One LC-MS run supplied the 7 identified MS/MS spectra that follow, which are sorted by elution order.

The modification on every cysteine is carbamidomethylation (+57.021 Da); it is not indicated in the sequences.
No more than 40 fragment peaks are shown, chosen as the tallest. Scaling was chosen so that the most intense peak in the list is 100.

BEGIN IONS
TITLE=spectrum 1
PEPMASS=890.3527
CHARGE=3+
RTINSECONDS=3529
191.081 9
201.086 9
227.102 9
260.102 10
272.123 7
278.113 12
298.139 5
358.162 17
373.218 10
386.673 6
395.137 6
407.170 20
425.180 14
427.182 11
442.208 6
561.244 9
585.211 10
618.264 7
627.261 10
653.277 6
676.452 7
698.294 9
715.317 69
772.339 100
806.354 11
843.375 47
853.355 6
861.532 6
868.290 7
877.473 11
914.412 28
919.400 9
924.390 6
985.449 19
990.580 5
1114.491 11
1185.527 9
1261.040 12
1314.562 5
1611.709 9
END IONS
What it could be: {"[+43.0058]-FSFCCSPEPEAEAEAAAGPGPCER": "good, 90%"}
Explained intensity: 87%
Cleavages seen: 16 of 23
Protein match: Sequestosome-1 (SQSTM1, Q13501)
Assignments: 772.339: y7; 715.317: y6; 843.375: y8; 914.412: y9; 407.170: b3-H2O; 985.449: y10; 358.162: y6(2+); 425.180: b3; 278.113: b2; 427.182: int(EPEA); 806.354: y16(2+); 1114.491: y11; 585.211: b4; 260.102: b2-H2O; 627.261: int(PEAEAE); 698.294: y6-NH3; 561.244: y4; 201.086: int(EA); 1611.709: y16; 227.102: int(PE); 191.081: b1; 1185.527: y12; 919.400: y18(2+); 272.123: y4-H2O(2+); 618.264: y5; 386.673: y7(2+); 653.277: int(PEPEAE); 395.137: int(SFC); 1314.562: y13; 298.139: int(PEA)

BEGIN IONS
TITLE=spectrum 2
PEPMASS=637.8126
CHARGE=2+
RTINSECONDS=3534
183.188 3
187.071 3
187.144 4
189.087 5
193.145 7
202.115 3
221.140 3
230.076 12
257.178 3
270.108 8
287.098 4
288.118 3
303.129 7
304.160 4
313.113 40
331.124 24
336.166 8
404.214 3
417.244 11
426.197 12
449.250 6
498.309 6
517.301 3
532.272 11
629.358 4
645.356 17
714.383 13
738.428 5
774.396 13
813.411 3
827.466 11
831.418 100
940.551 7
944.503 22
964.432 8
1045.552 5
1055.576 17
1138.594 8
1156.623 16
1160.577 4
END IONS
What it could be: {"[+43.0058]-ADTLGELDLER": "firm, 99%"}
Explained intensity: 64%
Cleavages seen: 9 of 10
Assignments: 831.418: y7; 313.113: b3-H2O; 331.124: b3; 944.503: y8; 645.356: y5; 774.396: y6; 230.076: b2; 426.197: b4-H2O; 417.244: y3; 532.272: y4; 303.129: a3; 1045.552: y9; 1160.577: y10; 304.160: y2; 187.071: int(GE); 813.411: y7-H2O

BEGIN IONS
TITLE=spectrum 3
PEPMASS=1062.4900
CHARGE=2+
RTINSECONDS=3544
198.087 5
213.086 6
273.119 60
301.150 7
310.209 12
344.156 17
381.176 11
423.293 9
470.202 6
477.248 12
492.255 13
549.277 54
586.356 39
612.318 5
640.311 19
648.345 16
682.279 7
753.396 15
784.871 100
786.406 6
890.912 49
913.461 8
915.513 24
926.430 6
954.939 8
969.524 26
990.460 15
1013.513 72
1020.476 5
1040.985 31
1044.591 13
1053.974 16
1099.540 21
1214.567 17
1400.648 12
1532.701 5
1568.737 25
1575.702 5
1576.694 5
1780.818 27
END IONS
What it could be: {"[+43.0058]-TAGAPDPAWDWQHVGPGYR": "firm, 99%"}
Explained intensity: 63%
Cleavages seen: 12 of 18
Protein match: Nucleolar protein 3 (NOL3, O60936)
Assignments: 784.871: y13(2+); 273.119: b3; 549.277: y5; 890.912: y15(2+); 1780.818: y15; 1568.737: y13; 1099.540: y9; 1214.567: y10; 344.156: b4; 1053.974: precursor-NH3(2+); 648.345: y6; 990.460: y18(2+); 492.255: y4; 1400.648: y11; 381.176: int(APDP); 954.939: y17(2+); 913.461: y8; 682.279: int(PDPAWD); 470.202: int(DPAW); 213.086: int(PD); 926.430: y16(2+); 198.087: b2-H2O; 1576.694: b14 isotope; 1575.702: b14

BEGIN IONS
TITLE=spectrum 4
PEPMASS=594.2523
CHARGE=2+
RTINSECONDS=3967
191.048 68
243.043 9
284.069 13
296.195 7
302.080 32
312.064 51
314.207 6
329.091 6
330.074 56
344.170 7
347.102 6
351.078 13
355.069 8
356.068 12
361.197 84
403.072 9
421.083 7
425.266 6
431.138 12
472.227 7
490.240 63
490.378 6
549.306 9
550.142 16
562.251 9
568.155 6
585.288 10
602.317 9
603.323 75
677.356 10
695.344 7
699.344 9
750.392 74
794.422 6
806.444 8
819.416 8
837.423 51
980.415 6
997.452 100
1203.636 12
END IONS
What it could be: {"[+43.0058]-M[+15.9949]CSFLEWR": "firm, 99%"}
Explained intensity: 61%
Cleavages seen: 6 of 7
Assignments: 997.452: y7; 361.197: y2; 603.323: y4; 750.392: y5; 191.048: b1; 490.240: y3; 837.423: y6; 351.078: b2; 562.251: precursor-CH4SO(2+); 819.416: y6-H2O; 472.227: y3-H2O; 344.170: y2-NH3

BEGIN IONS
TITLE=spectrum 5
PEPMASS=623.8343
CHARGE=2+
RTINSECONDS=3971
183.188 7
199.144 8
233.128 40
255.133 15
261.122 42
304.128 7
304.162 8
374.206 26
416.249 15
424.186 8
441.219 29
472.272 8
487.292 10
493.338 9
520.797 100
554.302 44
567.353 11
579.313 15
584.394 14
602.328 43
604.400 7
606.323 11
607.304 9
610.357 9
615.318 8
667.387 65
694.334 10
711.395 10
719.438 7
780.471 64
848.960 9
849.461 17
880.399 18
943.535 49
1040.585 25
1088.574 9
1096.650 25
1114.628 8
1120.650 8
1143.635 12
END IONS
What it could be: {"[+43.0058]-YPYLLLHER": "firm, 99%"}
Explained intensity: 63%
Cleavages seen: 7 of 8
Protein match: Probable helicase senataxin (SETX, Q7Z333)
Assignments: 520.797: y8(2+); 667.387: y5; 780.471: y6; 943.535: y7; 554.302: y4; 261.122: int(PY); 233.128: int(PY-CO); 441.219: y3; 374.206: int(PYL); 1040.585: y8; 487.292: int(PYLL); 472.272: y7(2+); 615.318: precursor-NH3(2+); 304.162: y2; 304.128: b2

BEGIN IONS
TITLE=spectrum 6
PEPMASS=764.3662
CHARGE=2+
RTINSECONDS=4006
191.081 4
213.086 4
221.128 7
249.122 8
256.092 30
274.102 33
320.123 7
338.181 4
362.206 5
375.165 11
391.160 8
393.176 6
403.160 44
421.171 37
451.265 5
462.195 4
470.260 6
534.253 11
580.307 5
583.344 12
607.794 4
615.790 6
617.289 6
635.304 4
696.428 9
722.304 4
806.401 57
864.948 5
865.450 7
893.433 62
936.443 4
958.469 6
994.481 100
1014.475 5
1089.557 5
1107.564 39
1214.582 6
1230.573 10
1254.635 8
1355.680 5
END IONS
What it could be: {"[+43.0058]-ETFLTSPEELYR": "firm, 99%"}
Explained intensity: 80%
Cleavages seen: 9 of 11
Protein match: Activator of 90 kDa heat shock protein ATPase homolog 1 (AHSA1, O95433)
Assignments: 994.481: y8; 893.433: y7; 806.401: y6; 403.160: b3-H2O; 1107.564: y9; 421.171: b3; 274.102: b2; 256.092: b2-H2O; 534.253: b4; 249.122: int(TF); 1254.635: y10; 221.128: int(TF-CO); 617.289: b5-H2O; 393.176: a3; 1355.680: y11; 580.307: y4; 1089.557: y9-H2O; 362.206: int(TFL); 451.265: y3; 338.181: y2; 635.304: b5

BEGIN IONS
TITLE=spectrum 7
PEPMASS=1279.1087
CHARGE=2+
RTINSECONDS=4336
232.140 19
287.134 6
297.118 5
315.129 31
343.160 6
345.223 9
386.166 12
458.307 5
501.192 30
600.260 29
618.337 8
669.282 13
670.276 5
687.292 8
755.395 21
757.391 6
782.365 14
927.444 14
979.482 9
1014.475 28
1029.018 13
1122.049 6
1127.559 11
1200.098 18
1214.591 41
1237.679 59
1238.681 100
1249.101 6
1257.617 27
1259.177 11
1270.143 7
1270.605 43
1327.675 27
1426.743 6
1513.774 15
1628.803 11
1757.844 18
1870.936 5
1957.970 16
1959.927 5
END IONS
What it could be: {"[+43.0058]-DGVADVSIEDSVISLSGDHCIIGR": "firm, 99%"}
Explained intensity: 69%
Cleavages seen: 20 of 23
Protein match: Superoxide dismutase [Cu-Zn] (SOD1, P00441)
Assignments: 1270.605: precursor-NH3(2+); 1214.591: y11; 315.129: b3; 501.192: b5; 600.260: b6; 1014.475: y9; 1327.675: y12; 755.395: y6; 232.140: y2; 1200.098: y23(2+); 1757.844: y16; 1957.970: y18; 1513.774: y14; 782.365: b8-H2O; 927.444: y8; 669.282: b7-H2O; 1029.018: y19(2+); 386.166: b4; 1127.559: y10; 1628.803: y15; 345.223: y3; 979.482: y18(2+); 687.292: b7; 618.337: y5; 757.391: y14(2+); 343.160: int(GVAD); 1122.049: y21(2+); 1426.743: y13; 287.134: a3; 1870.936: y17; 458.307: y4; 297.118: b3-H2O

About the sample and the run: Organism(s): Homo sapiens. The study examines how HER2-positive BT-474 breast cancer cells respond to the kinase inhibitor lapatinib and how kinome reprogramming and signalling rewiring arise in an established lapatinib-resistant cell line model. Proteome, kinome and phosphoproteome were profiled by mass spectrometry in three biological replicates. The sample: strain: BT-474; material: cultured breast cancer cells; extract: full proteome, hydrophilic strong anion exchange fractionation; fraction: 19. Digestion of the proteins employed trypsin. Spectra were acquired by HCD fragmentation.